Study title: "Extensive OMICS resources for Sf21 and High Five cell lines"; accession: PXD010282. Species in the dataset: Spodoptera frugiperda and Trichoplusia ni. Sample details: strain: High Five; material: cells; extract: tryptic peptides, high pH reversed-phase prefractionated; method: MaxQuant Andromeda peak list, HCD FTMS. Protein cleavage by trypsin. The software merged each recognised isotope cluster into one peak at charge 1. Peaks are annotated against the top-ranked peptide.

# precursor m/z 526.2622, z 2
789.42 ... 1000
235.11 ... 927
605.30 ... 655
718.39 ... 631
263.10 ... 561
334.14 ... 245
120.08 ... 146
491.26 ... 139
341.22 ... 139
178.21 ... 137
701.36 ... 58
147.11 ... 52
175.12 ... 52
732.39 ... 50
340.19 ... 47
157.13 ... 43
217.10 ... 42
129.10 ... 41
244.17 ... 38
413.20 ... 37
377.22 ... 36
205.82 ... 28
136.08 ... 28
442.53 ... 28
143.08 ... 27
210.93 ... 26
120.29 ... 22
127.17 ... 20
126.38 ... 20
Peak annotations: 120.08 is Imm-F, 175.12 is y1+, 235.11 is a2+, 263.10 is b2+, 334.14 is b3+, 377.22 is y3+, 491.26 is y4+, 605.30 is y5+, 701.36 is y6-NH3+, 718.39 is y6+, 789.42 is y7+
Candidates, best first:
#1 DFALNNTTR (99%)
Mods: none
Calculated monoisotopic mass: 1050.5094 Da
Intensity explained: 84%
Cleavages seen: 6 of 8
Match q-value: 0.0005
Measured neutral mass: 1050.510 Da
Residues whose order the peaks leave open: D1-F2